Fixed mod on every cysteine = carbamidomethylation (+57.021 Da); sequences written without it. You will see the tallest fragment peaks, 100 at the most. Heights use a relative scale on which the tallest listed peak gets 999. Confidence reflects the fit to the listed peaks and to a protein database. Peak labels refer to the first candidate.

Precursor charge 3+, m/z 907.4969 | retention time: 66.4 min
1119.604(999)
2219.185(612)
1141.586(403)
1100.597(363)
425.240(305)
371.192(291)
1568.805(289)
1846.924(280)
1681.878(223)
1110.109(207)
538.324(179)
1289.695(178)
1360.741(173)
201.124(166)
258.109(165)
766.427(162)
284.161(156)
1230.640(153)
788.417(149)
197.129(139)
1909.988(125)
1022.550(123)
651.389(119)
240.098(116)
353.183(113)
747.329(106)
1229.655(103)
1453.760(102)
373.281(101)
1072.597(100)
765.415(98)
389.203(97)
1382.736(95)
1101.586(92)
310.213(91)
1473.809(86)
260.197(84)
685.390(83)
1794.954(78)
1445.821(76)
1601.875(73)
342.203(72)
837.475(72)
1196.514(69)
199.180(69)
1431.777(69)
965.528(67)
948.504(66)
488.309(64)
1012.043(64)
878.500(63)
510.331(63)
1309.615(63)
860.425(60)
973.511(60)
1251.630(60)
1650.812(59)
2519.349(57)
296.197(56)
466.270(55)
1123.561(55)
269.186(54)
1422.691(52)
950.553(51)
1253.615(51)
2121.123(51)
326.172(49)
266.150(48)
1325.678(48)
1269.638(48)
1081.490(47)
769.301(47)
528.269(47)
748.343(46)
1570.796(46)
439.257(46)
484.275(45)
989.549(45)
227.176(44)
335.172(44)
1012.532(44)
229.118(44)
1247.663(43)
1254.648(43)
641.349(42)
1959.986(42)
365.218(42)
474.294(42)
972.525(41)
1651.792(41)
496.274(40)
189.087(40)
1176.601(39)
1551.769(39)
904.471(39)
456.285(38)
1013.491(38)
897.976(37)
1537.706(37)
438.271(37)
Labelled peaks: 1119.60 is y10, 2219.19 is y20, 425.24 is internal PVLD, 371.19 is b4-H2O, 1568.81 is y14, 1681.88 is y15, 1110.11 is y20++, 538.32 is internal PVLDL, 1289.70 is b12, 1360.74 is b13, 201.12 is b2, 284.16 is b3-H2O, 1230.64 is y11-NH3, 197.13 is internal PV, 1909.99 is y17, 1022.55 is y9, 1229.66 is y11-H2O, 373.28 is y3, 765.42 is y6, 389.20 is b4, 1101.59 is y10-H2O, 310.21 is internal LPV, 1473.81 is b14, 260.20 is y2, 1794.95 is y16, 1445.82 is a14, 1601.88 is b15, 342.20 is internal LDL, 199.18 is internal LI-CO, 1431.78 is y13, 965.53 is y8, 948.50 is y8-NH3, 488.31 is y4, 1012.04 is y18++, 878.50 is y7, 484.28 is b5-H2O, 227.18 is internal LI, 229.12 is internal LD, 1247.66 is y11, 189.09 is internal ST, 1551.77 is y14-NH3, 897.98 is y16++
Putative peptide: ISTSLPVLDLIDAIQPGSINYDLLK with a sodium ion in place of a proton (+21.982 Da) (unlocalised)
Estimated confidence: 90%
Runners-up: none close
Measured neutral mass: 2719.469 Da

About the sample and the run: The biological material was derived from Mus musculus. Sample details: strain: C57BL/6; material: knee joint cartilage; health: osteoarthritis (anterior cruciate ligament transection). Peptides were generated by digestion with trypsin. Spectrometer: Q Exactive HF.